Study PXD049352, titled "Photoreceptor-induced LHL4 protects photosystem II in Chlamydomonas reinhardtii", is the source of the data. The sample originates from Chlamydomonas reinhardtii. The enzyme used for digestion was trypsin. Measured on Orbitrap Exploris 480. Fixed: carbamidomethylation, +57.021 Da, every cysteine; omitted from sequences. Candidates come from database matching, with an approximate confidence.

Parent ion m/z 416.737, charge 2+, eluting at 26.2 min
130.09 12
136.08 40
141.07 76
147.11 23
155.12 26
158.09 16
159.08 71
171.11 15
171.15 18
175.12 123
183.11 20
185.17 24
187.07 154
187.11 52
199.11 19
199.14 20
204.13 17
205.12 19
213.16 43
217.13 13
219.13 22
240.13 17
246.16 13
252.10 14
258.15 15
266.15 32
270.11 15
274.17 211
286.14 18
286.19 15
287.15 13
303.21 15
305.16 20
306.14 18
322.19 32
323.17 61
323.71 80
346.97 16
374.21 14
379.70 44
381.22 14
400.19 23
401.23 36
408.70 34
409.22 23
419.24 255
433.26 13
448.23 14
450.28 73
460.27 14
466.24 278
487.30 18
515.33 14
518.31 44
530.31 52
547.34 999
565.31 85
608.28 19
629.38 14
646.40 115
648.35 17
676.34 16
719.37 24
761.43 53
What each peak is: 147.11 [y1+], 303.21 [y2+], 450.28 [y3+], 547.34 [y4+], 274.17 [y4++], 646.40 [y5+], 323.71 [y5++], 761.43 [y6+], 381.22 [y6++], 187.07 [b2+], 286.14 [b3+], 130.09 [y1-NH3+], 286.19 [y2-NH3+], 433.26 [y3-NH3+], 530.31 [y4-NH3+], 629.38 [y5-NH3+], 159.08 [a2+], 258.15 [a3+], 401.23 [int PFR]
Proposed sequence: ADVPFRK
Posterior probability: 0.99
Calculated mass: 831.4603 Da | Explained intensity: 53% | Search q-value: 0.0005 | Protein match: Photosystem II CP47 reaction center protein (psbB, P37255) | Observed mass: 831.459 Da | Stretches of unproven order: none